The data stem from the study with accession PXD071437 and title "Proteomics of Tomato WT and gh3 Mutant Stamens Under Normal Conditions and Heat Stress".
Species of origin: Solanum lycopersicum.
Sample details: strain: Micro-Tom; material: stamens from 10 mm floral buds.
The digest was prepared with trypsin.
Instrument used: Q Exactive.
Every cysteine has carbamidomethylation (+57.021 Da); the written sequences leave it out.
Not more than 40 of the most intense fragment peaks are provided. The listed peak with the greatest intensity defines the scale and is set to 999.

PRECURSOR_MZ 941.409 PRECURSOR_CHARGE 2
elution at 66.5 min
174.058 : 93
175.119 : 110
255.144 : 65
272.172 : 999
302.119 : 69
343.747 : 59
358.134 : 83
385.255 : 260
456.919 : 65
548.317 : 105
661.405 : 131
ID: [Acetyl]-MQNDEGQNM[Oxidation]DLYIPR - 80%; alternatively [Acetyl]-M[Oxidation]QNDEGQNMDLYIPR - 15%
These differ only in where the modification sits.
Precursor neutral mass: 1880.803 Da
Peak annotations, assuming the first: [(272.172, "y2"), (385.255, "y3"), (661.405, "y5"), (175.119, "y1"), (548.317, "y4"), (174.058, "b1"), (358.134, "internal-QND"), (302.119, "b2"), (255.144, "y2-17")]